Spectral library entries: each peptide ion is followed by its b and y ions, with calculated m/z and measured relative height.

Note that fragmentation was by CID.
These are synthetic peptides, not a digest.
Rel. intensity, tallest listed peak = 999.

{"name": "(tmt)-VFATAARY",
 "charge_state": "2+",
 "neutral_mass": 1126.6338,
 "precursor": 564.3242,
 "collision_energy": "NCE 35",
 "productMz": [182.081, 329.239, 338.182, 409.219, 473.787, 476.307, 480.257, 547.344, 581.304, 648.392, 652.341, 719.429, 790.466, 799.410],
 "RelativeIntensity": [30, 400, 30, 40, 859, 220, 60, 190, 100, 250, 210, 400, 370, 999],
 "ann": ["y1", "b1", "y2", "y3", "b7^2", "b2", "y4", "b3", "y5", "b4", "y6", "b5", "b6", "y7"]}

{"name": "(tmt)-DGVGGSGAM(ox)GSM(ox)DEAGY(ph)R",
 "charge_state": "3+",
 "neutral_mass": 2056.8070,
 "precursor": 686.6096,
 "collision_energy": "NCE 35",
 "productMz": [273.607, 338.129, 345.197, 395.642, 402.219, 418.149, 469.160, 475.170, 501.287, 512.676, 541.186, 546.207, 558.308, 615.330, 650.223, 675.250, 678.733, 702.362, 722.249, 750.760, 759.383, 779.271, 790.277, 828.805, 830.421, 857.316, 937.312, 977.456, 1024.344, 1034.477, 1081.366, 1121.509, 1228.401, 1268.545],
 "RelativeIntensity": [40, 30, 120, 30, 40, 120, 110, 659, 480, 180, 559, 559, 210, 999, 579, 619, 500, 200, 50, 90, 250, 110, 500, 50, 699, 40, 230, 519, 150, 110, 370, 70, 50, 30],
 "ann": ["y4^2", "y5^2", "b1", "y6^2", "b2", "y2", "y7^2", "y3", "b3", "y8^2", "y9^2", "y4", "b4", "b5", "y11^2", "y5", "y12^2", "b6", "y13^2", "y14^2", "b7", "y15^2", "y6", "y16^2", "b8", "y17^2", "y7", "b9", "y8", "b10", "y9", "b11", "y10", "b12"]}

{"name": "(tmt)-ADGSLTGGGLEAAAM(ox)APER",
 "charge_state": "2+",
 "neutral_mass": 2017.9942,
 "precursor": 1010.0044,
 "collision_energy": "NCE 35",
 "productMz": [301.207, 401.214, 416.234, 472.251, 473.256, 537.766, 560.288, 619.287, 673.372, 690.324, 730.364, 761.361, 773.880, 774.419, 831.441, 832.398, 859.904, 888.462, 945.484, 961.441, 1058.568, 1074.525, 1131.546, 1187.611, 1188.568, 1245.589, 1258.648, 1329.685, 1346.637, 1400.722, 1459.721, 1546.753, 1547.757, 1603.774, 1618.794, 1718.801, 1844.890],
 "RelativeIntensity": [60, 70, 579, 80, 80, 10, 150, 30, 210, 70, 80, 70, 40, 150, 100, 200, 20, 90, 999, 100, 140, 30, 60, 340, 160, 230, 170, 180, 220, 150, 70, 30, 120, 589, 110, 60, 100],
 "ann": ["b1", "y3", "b2", "y4", "b3", "y10^2", "b4", "y5", "b5", "y6", "y15^2", "y7", "y16^2", "b6", "b7", "y8", "y18^2", "b8", "b9", "y9", "b10", "y10", "y11", "b11", "y12", "y13", "b12", "b13", "y14", "b14", "y15", "y16", "b15", "y17", "b16", "y18", "b18"]}

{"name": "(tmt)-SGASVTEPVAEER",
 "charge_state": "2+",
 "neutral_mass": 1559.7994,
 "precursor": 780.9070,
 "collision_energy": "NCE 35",
 "productMz": [304.162, 317.202, 374.224, 433.204, 445.261, 504.241, 532.293, 603.310, 631.361, 700.362, 732.409, 829.405, 861.452, 930.453, 958.504, 1029.521, 1057.573, 1116.553, 1128.610, 1187.590, 1244.612, 1257.652, 1386.695],
 "RelativeIntensity": [310, 80, 90, 20, 190, 90, 240, 100, 260, 969, 210, 100, 999, 330, 30, 140, 210, 240, 130, 80, 170, 420, 220],
 "ann": ["y2", "b1", "b2", "y3", "b3", "y4", "b4", "y5", "b5", "y6", "b6", "y7", "b7", "y8", "b8", "y9", "b9", "y10", "b10", "y11", "y12", "b11", "b12"]}

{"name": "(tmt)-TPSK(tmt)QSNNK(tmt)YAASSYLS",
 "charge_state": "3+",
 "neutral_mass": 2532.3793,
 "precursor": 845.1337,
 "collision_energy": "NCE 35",
 "productMz": [331.218, 436.784, 500.813, 601.351, 627.298, 658.372, 723.875, 767.391, 837.001, 918.533, 954.051, 989.570, 1000.619, 1010.049, 1033.086, 1053.565, 1076.602, 1087.651, 1102.092, 1158.134, 1332.700, 1446.743, 1533.775],
 "RelativeIntensity": [160, 80, 120, 80, 160, 80, 120, 120, 80, 120, 200, 280, 80, 40, 200, 40, 280, 40, 999, 160, 40, 40, 80],
 "ann": ["b1", "b4^2", "b5^2", "b7^2", "y6", "b8^2", "y11^2", "y12^2", "b9^2", "b10^2", "b11^2", "b12^2", "b5", "y14^2", "b13^2", "y15^2", "b14^2", "b6", "y16^2", "b15^2", "y10", "y11", "y12"]}

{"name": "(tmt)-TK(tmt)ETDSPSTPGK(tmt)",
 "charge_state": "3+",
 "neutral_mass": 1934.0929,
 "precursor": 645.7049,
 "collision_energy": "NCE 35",
 "productMz": [265.679, 316.202, 331.218, 376.276, 409.263, 433.297, 459.787, 509.274, 517.300, 530.350, 559.798, 560.816, 609.343, 624.319, 631.398, 652.859, 688.476, 703.382, 718.430, 780.419, 802.948, 815.482, 817.518, 902.514, 1017.541, 1033.593, 1118.589, 1120.625, 1405.757],
 "RelativeIntensity": [40, 10, 10, 50, 90, 60, 40, 10, 999, 480, 20, 240, 30, 50, 250, 60, 20, 240, 80, 10, 30, 120, 10, 380, 20, 40, 10, 40, 10],
 "ann": ["y3^2", "y4^2", "b1", "y1", "b3^2", "y2", "b4^2", "y8^2", "b5^2", "y3", "y9^2", "b6^2", "b7^2", "y10^2", "y4", "b8^2", "b2", "b9^2", "y5", "b11^2", "y11^2", "y6", "b3", "y7", "y8", "b5", "y9", "b6", "b9"]}

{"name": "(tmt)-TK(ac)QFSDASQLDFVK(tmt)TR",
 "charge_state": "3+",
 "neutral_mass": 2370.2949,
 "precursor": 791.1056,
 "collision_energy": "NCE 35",
 "productMz": [276.167, 315.195, 317.216, 331.218, 366.750, 388.729, 432.245, 440.284, 489.758, 497.798, 501.323, 525.277, 554.340, 568.793, 618.369, 629.382, 632.822, 633.424, 661.885, 689.364, 697.404, 732.493, 746.878, 754.917, 776.450, 798.433, 820.412, 863.482, 871.967, 879.561, 935.997, 978.509, 994.588, 1021.049, 1048.575, 1049.547, 1099.099, 1107.672, 1136.578, 1235.731, 1264.637, 1322.763, 1377.721, 1393.800, 1492.748],
 "RelativeIntensity": [10, 20, 10, 40, 30, 60, 40, 879, 60, 60, 100, 30, 50, 30, 60, 230, 30, 80, 40, 70, 999, 80, 50, 40, 240, 20, 30, 110, 110, 150, 60, 519, 140, 50, 80, 140, 100, 749, 70, 30, 40, 30, 20, 30, 140],
 "ann": ["y2", "b3^2", "y3^2", "b1", "y4^2", "b4^2", "b5^2", "y5^2", "b6^2", "y6^2", "b2", "b7^2", "y7^2", "b8^2", "y8^2", "b3", "b9^2", "y3", "y9^2", "b10^2", "y10^2", "y4", "b11^2", "y11^2", "b4", "y12^2", "b12^2", "b5", "y13^2", "y5", "y14^2", "b6", "y6", "y15^2", "b14^2", "b7", "b15^2", "y7", "b8", "y8", "b9", "y9", "b10", "y10", "b11"]}

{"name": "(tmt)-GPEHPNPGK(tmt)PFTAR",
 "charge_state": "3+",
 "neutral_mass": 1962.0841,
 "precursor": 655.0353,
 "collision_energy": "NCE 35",
 "productMz": [246.156, 287.192, 296.166, 325.677, 347.204, 374.203, 384.244, 431.224, 474.795, 479.751, 494.272, 503.306, 508.262, 513.287, 551.832, 591.325, 608.854, 650.346, 657.380, 686.891, 725.909, 747.399, 790.431, 808.951, 838.957, 859.475, 861.442, 894.994, 948.583, 958.494, 1005.604, 1015.516, 1102.657, 1216.700, 1313.753],
 "RelativeIntensity": [12, 122, 12, 122, 24, 24, 37, 402, 24, 24, 37, 37, 12, 999, 670, 366, 231, 97, 49, 402, 487, 12, 12, 37, 231, 73, 268, 256, 49, 12, 49, 12, 451, 61, 97],
 "ann": ["y2", "b1", "y5^2", "b4^2", "y3", "b5^2", "b2", "b6^2", "y6^2", "b7^2", "y4", "y7^2", "b8^2", "b3", "y8^2", "y5", "y9^2", "b4", "y10^2", "b9^2", "y11^2", "b5", "y12^2", "b11^2", "y13^2", "b12^2", "b6", "b13^2", "y6", "b7", "y7", "b8", "y8", "y9", "y10"]}

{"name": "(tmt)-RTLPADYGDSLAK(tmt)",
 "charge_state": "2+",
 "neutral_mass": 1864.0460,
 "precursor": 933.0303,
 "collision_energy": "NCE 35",
 "productMz": [376.276, 386.271, 442.264, 447.313, 560.397, 584.806, 600.403, 609.819, 647.429, 653.335, 689.874, 709.878, 740.398, 745.396, 768.493, 819.477, 883.520, 982.541, 1046.583, 1097.568, 1103.605, 1218.632, 1265.657, 1378.742, 1418.748, 1479.789, 1489.785],
 "RelativeIntensity": [240, 30, 10, 60, 20, 10, 30, 20, 480, 10, 10, 10, 40, 20, 30, 40, 999, 699, 20, 30, 10, 390, 90, 30, 10, 30, 50],
 "ann": ["y1", "b1", "b6^2", "y2", "y3", "y9^2", "b3", "b9^2", "y4", "b10^2", "y11^2", "b11^2", "y12^2", "b12^2", "b5", "y6", "b6", "y7", "b7", "y8", "b8", "b9", "y10", "y11", "b11", "y12", "b12"]}

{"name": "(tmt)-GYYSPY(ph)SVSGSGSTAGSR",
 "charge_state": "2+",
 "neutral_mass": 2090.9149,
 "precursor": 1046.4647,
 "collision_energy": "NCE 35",
 "productMz": [319.172, 390.210, 433.702, 450.255, 491.257, 578.289, 613.318, 635.311, 648.267, 700.350, 722.343, 779.364, 866.396, 965.465, 1052.497, 1127.465, 1226.533, 1295.526, 1313.565, 1370.587, 1392.579, 1479.611, 1514.640, 1601.672, 1642.674, 1773.757, 1805.738, 1830.778, 1917.811],
 "RelativeIntensity": [30, 30, 10, 270, 40, 30, 490, 100, 20, 999, 100, 200, 360, 170, 50, 30, 110, 180, 50, 30, 849, 340, 20, 10, 90, 10, 30, 20, 40],
 "ann": ["y3", "y4", "y10^2", "b2", "y5", "y6", "b3", "y7", "y13^2", "b4", "y8", "y9", "y10", "y11", "y12", "b7", "b8", "y13", "b9", "b10", "y14", "y15", "b12", "b13", "y16", "b15", "y17", "b16", "b17"]}

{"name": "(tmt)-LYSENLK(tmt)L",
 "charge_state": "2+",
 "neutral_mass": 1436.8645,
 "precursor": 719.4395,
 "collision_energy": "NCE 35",
 "productMz": [343.254, 489.360, 506.318, 593.350, 602.444, 653.892, 722.392, 836.435, 845.529, 932.561, 949.519, 1095.625],
 "RelativeIntensity": [280, 210, 210, 110, 80, 999, 20, 130, 90, 320, 140, 460],
 "ann": ["b1", "y2", "b2", "b3", "y3", "b7^2", "b4", "b5", "y5", "y6", "b6", "y7"]}

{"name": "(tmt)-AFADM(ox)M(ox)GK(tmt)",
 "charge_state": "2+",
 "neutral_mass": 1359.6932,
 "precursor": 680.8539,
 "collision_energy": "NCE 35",
 "productMz": [301.207, 376.276, 421.701, 433.297, 448.276, 519.313, 530.754, 580.333, 634.340, 727.368, 781.375, 842.395, 913.432, 928.411, 985.432, 1060.500],
 "RelativeIntensity": [155, 82, 51, 113, 155, 144, 93, 62, 999, 505, 31, 113, 72, 62, 21, 134],
 "ann": ["b1", "y1", "y5^2", "y2", "b2", "b3", "y7^2", "y3", "b4", "y4", "b5", "y5", "y6", "b6", "b7", "y7"]}